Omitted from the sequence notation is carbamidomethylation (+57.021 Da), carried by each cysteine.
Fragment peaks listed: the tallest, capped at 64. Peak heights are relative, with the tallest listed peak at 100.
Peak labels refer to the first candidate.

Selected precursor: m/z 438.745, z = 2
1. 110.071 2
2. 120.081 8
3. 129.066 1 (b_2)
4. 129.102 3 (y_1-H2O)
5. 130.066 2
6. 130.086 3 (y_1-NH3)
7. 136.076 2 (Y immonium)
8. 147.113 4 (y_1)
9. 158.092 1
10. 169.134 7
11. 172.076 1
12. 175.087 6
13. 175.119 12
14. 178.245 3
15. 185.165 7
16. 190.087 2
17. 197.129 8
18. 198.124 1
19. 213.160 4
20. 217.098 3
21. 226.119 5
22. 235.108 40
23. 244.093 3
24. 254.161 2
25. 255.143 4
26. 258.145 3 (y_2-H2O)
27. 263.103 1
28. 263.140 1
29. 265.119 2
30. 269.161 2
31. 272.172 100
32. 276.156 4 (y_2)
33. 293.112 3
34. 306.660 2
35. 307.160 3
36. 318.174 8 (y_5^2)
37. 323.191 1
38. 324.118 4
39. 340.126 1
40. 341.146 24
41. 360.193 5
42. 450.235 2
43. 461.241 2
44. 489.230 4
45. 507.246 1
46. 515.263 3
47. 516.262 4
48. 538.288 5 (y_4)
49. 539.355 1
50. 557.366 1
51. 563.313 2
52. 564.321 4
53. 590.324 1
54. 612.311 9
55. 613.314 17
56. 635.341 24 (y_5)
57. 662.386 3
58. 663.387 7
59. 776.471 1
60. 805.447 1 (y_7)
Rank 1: AGIPVYEK (fairly confident)
PTMs: none
Molecular formula: C41H65N9O12
Calculated mass: 875.4753 Da
Observed mass: 875.475 Da

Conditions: The origin of the sample is Moorella thermoacetica ATCC 39073. Sample details: strain: ATCC 39073. Protein digestion was performed with trypsin. Precursors were fragmented using HCD; instrument: Orbitrap Fusion Lumos.